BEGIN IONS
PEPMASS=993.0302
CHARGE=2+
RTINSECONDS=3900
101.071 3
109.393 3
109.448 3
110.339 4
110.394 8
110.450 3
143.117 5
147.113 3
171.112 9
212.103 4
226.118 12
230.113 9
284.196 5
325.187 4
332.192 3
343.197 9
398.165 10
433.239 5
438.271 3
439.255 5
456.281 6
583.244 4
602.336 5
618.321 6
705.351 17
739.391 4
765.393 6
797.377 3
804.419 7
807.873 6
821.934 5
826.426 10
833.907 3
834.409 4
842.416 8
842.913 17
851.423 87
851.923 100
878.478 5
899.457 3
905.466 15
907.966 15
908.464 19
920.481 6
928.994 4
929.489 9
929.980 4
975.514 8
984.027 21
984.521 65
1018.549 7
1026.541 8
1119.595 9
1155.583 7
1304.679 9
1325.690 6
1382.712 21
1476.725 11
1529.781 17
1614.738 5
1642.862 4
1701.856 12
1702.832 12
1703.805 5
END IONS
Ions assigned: y1 +K at 147.113 | y5 at 602.336 | y6 +H at 739.391 | y7 +S at 826.426 | y9 +SI at 1026.541 | y10 +E at 1155.583 | y12 +GL at 1325.690 | y13 +G at 1382.712 | y14 +F at 1529.781 | y14^2+ at 765.393 | y15 +L at 1642.862 | y15^2+ at 821.934 | y16^2+ +L at 878.478 | y17^2+ +T at 928.994 | b2 +QT at 230.113 | b3 +L at 343.197 | b4 +L at 456.281 | y17-NH3^2+ at 920.481 | b2-H2O at 212.103 | b3-H2O at 325.187 | b4-H2O at 438.271 | b4-NH3 at 439.255 | a1 at 101.071 | prec-H2O^2+ at 984.027 | prec-NH3^2+ at 984.521 | y17^2+ isotope at 929.489
Leading candidate: QTLLFGGLESISHNANRK (firm, 99%)
Modified residues: none
Calculated monoisotopic mass: 1984.0490 Da
Precursor error: -1.6 ppm
Cleavages seen: 12 of 17
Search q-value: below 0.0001
Source protein: Phenylalanine--tRNA ligase beta subunit (pheT, A0A6N2S8Z9)
Organism: Bacteroides intestinalis
Neutral mass: 1984.046 Da
Apparently also in the isolation window: GILPQGDGQTLTVSGQTNAK (2+), giving b2 at 171.112 | b3 at 284.196 | y3 at 332.192 | y4 at 433.239 | y6 at 618.321 | y7 at 705.351 | y8 at 804.419 | y9 at 905.466 | y10 at 1018.549 | y11 at 1119.595 | y13 at 1304.679 | y15 at 1476.725

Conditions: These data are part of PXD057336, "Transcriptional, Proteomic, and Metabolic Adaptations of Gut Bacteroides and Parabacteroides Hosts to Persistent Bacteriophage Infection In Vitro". Cleaved with trypsin. Acquired on Orbitrap Exploris 480 with HCD.